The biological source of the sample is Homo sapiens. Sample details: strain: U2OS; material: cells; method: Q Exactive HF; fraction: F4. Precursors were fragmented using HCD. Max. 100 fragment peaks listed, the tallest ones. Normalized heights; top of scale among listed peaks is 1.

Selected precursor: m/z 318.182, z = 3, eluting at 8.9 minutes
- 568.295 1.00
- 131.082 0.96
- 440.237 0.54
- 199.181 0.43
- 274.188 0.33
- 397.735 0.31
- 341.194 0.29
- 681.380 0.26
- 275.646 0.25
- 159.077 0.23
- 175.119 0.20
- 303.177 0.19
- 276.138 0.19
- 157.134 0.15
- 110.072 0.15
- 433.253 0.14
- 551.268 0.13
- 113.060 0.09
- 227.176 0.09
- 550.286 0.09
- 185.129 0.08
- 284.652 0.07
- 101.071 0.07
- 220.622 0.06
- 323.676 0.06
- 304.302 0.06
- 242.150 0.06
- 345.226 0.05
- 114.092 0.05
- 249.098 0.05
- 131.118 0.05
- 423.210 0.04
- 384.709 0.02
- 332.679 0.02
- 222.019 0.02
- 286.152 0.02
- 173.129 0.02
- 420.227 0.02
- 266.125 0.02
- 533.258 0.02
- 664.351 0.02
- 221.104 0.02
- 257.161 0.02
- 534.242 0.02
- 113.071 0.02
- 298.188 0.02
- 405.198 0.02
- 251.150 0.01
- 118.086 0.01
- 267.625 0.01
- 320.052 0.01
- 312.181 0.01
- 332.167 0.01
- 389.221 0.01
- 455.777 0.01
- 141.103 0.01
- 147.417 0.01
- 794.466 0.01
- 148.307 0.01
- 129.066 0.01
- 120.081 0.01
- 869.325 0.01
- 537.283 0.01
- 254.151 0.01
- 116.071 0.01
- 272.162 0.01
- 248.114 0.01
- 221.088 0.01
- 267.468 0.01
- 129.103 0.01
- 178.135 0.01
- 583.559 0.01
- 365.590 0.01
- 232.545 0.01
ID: SALLQHQR
Estimated probability: 65%
Close rivals: SALIQHQR (30%)
Marked peaks (first sequence): {"y4": 568.295, "a2": 131.082, "y3": 440.237, "internal LL-CO": 199.181, "y6++": 397.735, "y5++": 341.194, "y5": 681.380, "b2": 159.077, "y1": 175.119, "y2": 303.177, "y4-NH3++": 276.138, "internal AL-CO": 157.134, "immonium H": 110.072, "y7++": 433.253, "y4-NH3": 551.268, "internal LL": 227.176, "y4-H2O": 550.286, "internal AL": 185.129, "y4++": 284.652, "immonium Q": 101.071, "y3++": 220.622, "internal LQ": 242.150, "y3-NH3": 423.210, "y5-NH3++": 332.679, "y2-NH3": 286.152, "internal QH": 266.125, "y5-NH3": 664.351, "prec-H2O+++": 312.181, "y6-NH3++": 389.221, "y6": 794.466, "b3-H2O": 254.151, "b3": 272.162}